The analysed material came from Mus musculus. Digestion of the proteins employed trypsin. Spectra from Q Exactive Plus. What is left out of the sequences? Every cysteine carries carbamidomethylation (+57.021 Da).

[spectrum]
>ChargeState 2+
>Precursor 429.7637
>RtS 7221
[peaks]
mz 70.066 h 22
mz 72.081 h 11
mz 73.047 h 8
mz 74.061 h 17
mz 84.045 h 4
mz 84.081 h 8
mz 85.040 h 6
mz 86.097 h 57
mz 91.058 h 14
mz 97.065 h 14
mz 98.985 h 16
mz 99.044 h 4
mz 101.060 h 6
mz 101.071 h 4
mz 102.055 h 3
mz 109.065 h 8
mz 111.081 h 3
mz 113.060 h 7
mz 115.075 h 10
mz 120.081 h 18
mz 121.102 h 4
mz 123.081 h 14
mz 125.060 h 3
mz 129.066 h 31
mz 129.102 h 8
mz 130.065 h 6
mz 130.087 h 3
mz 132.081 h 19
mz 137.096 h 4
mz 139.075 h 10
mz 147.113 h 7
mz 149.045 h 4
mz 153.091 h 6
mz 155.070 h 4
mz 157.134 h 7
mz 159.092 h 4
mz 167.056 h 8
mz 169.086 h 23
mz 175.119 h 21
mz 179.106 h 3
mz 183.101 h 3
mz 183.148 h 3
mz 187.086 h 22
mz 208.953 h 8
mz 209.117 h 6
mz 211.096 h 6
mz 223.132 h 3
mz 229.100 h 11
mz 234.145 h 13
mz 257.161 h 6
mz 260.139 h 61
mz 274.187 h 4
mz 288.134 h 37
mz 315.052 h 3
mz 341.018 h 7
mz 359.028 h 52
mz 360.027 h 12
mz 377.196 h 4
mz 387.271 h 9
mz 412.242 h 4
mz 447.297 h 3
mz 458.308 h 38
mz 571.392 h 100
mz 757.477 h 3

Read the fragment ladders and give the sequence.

The precursor is at m/z 429.7637, its charge is 2+, and its neutral mass is 857.513 Da.

y ladder from the C-terminus, baseline water + proton = 19.018:
y1 175.119: +156.101 = R
y2 274.187: +99.068 = V
y3 387.271: +113.084 = L/I
y4 458.308: +71.037 = A
y5 571.392: +113.084 = L/I
y6 757.477: +186.085 = W
Last y ion to whole peptide (MH+): 101.04 = T

The matching sequence is TWLALVR, which has a calculated mass of 857.512 Da. Telling L from I takes more than these masses.

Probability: 99%
What each peak is: 571.392 = y5; 260.139 = a2; 86.097 = imm(L/I); 458.308 = y4; 288.134 = b2; 175.119 = y1; 74.061 = a1; 72.081 = imm(V); 387.271 = y3; 257.161 = y2-NH3; 159.092 = imm(W); 274.187 = y2; 757.477 = y6